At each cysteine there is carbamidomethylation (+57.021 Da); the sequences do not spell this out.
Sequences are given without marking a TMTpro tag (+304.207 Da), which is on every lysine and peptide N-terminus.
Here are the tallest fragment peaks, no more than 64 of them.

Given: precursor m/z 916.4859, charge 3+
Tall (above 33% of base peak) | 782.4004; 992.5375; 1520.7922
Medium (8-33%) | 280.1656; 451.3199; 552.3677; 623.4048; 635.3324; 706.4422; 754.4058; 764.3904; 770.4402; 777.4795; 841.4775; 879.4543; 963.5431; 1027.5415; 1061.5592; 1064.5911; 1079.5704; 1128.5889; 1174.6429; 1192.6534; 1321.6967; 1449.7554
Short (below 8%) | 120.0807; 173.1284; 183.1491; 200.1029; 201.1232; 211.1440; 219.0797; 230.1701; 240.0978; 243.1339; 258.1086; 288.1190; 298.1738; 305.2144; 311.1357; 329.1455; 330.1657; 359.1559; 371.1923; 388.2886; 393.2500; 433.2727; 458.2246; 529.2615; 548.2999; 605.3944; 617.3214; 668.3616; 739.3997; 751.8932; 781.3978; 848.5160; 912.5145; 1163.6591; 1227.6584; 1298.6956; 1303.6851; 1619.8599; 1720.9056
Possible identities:
1) QDSFPISLEQAVTDAAM(+15.99)ATK, 0.99
Chemical formula: C107[13C]14H197N25[15N]4O40S
Calculated mass: 2746.4344 Da
Cleavages seen: 19 of 19
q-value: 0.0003
Protein match: Microtubule-associated protein 2 (Map2, P15146)
Measured neutral mass: 2746.436 Da
Order taken from the database: none
Labelled peaks: 120.08 (Imm-F), 173.13 (internal IS-CO), 183.15 (internal PI-CO), 200.10 (internal QA), 201.12 (internal IS), 211.14 (internal PI), 219.08 (internal AM(+15.99)), 240.10 (internal EQ-H2O), 243.13 (internal LE), 258.11 (internal EQ), 280.17 (internal PIS-H2O), 288.12 (internal TDA), 298.17 (internal PIS), 305.21 (intact tag), 311.14 (internal EQA-H2O), 329.15 (internal EQA), 330.17 (internal SLE), 359.16 (internal TDAA), 371.19 (internal LEQ), 433.27 (b(1)), 451.32 (y(1)), 458.22 (internal SLEQ), 548.30 (b(2)), 552.37 (y(2)), 605.39 (y(3)-H2O), 617.32 (b(3)-H2O), 623.40 (y(3)), 635.33 (b(3)), 668.36 (internal PISLEQ), 706.44 (y(4)-CH4SO), 754.41 (a(4)), 764.39 (b(4)-H2O), 770.44 (y(4)), 777.48 (y(5)-CH4SO), 782.40 (b(4)), 841.48 (y(5)), 848.52 (y(6)-CH4SO), 879.45 (b(5)), 912.51 (y(6)), 963.54 (y(7)-CH4SO), 992.54 (b(6)), 1027.54 (y(7)), 1061.56 (b(7)-H2O), 1064.59 (y(8)-CH4SO), 1079.57 (b(7)), 1128.59 (y(8)), 1163.66 (y(9)-CH4SO), 1174.64 (b(8)-H2O), 1192.65 (b(8)), 1227.66 (y(9)), 1298.70 (y(10)), 1303.69 (b(9)-H2O), 1321.70 (b(9)), 1449.76 (b(10)), 1520.79 (b(11)), 1619.86 (b(12)), 1720.91 (b(13))

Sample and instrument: In terms of species, the sample is from Rattus norvegicus. Sample details: material: hippocampus; time: aged (70 weeks old at start); tmt mix: ethanol gavage and water gavage rats; fraction: 2. Proteins were proteolysed with trypsin. The data come from Q Exactive HF.